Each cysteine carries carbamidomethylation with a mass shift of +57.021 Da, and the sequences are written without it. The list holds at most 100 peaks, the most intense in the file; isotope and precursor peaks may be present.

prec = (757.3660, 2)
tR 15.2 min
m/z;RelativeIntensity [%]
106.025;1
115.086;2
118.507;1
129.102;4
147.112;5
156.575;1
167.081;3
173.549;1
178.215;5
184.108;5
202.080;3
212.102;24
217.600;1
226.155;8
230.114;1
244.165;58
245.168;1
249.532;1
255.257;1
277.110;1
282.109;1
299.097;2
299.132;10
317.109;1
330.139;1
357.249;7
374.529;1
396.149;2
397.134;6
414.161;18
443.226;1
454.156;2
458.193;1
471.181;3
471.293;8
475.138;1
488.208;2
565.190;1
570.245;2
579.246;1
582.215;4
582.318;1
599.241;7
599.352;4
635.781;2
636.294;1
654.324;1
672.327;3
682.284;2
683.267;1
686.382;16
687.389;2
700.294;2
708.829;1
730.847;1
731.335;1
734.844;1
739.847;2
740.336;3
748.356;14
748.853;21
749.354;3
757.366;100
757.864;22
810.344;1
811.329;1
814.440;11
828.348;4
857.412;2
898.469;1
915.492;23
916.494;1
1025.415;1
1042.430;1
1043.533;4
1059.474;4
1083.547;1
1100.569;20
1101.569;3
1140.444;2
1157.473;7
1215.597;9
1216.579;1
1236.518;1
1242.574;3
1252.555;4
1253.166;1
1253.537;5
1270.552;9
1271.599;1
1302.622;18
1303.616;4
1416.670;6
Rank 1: PNSDGQTQSQNLPK
Match confidence: 99%
Other candidates: n/a
PTMs: none; Chemical formula: C61H100N20O25; Explained intensity: 91%; Bonds covered: 13 of 13; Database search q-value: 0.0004; Measured neutral mass: 1512.717 Da; Cleavage: one end was not made by the enzyme
Fragment ions:
757.366	prec^2
244.165	y2
212.102	b2
915.492	y8
757.864	prec^2 13C
748.853	prec-NH3^2
1100.569	y10
414.161	b4
1302.622	y12
686.382	y6
748.356	prec-H2O^2
814.440	y7
299.132	b3
1215.597	y11
1270.552	b12
226.155	y2-H2O
471.293	y4
599.241	b6
357.249	y3
1157.473	b11
1416.670	y13
397.134	b4-NH3
147.112	y1
1253.537	b12-NH3
184.108	a2
582.215	b6-NH3
129.102	y1-H2O
1303.616	y12 13C
1252.555	b12-H2O
599.352	y5
1043.533	y9
828.348	b8
1101.569	y10 13C
749.354	prec-NH3^2 13C
1242.574	a12
471.181	b5
202.080	int(NS)
700.294	b7
1140.444	b11-NH3
396.149	b4-H2O
454.156	b5-NH3
682.284	b7-H2O
687.389	y6 13C
299.097	int(NSD-H2O)
458.193	int(QSQN)
898.469	y8-NH3
1083.547	y10-NH3
708.829	y13^2
811.329	b8-NH3
810.344	b8-H2O
443.226	int(SQNL)
230.114	int(QT)
683.267	b7-NH3
330.139	int(SQN)
916.494	y8 13C
1025.415	b10-H2O
282.109	b3-NH3
582.318	y5-NH3
317.109	int(NSD)
245.168	y2 13C

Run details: Conditions of this sample: run type: standard; material: synthetic tryptic peptide pool. Spectra were acquired by HCD fragmentation; the instrument was Orbitrap Fusion ETD. No biological sample was used; the peptides were synthesised.